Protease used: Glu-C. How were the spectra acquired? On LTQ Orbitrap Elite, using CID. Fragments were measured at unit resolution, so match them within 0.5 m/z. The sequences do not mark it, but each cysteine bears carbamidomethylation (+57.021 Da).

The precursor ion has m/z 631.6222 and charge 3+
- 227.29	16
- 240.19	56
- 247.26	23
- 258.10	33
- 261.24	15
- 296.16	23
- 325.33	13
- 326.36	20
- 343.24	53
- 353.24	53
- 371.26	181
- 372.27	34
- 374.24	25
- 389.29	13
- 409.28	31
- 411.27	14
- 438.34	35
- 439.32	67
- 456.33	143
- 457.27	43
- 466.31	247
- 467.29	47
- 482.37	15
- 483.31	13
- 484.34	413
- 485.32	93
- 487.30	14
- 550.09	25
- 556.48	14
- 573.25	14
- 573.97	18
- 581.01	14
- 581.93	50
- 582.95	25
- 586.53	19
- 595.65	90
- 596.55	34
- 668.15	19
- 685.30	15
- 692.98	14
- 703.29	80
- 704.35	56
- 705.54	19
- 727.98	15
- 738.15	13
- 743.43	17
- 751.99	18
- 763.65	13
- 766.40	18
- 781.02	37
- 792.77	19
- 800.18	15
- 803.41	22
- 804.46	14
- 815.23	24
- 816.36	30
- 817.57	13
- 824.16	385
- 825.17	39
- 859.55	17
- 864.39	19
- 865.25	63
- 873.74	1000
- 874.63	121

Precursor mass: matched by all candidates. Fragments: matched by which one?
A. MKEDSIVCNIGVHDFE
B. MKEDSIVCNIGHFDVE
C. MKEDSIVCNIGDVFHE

Answer: B
Matched b and y ion counts: 11 for A, 13 for B and 11 for C.

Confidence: 99%
Ion assignments: 247.26 [y2] | 296.16 [b5^2] | 371.26 [b3-H2O] | 372.27 [b3-H2O isotope] | 595.65 [y10^2 or b10^2] | 703.29 [y6] | 803.41 [b7] | 804.46 [b7 isotope] | 816.36 [y7] | 824.16 [b14^2] | 873.74 [b15^2]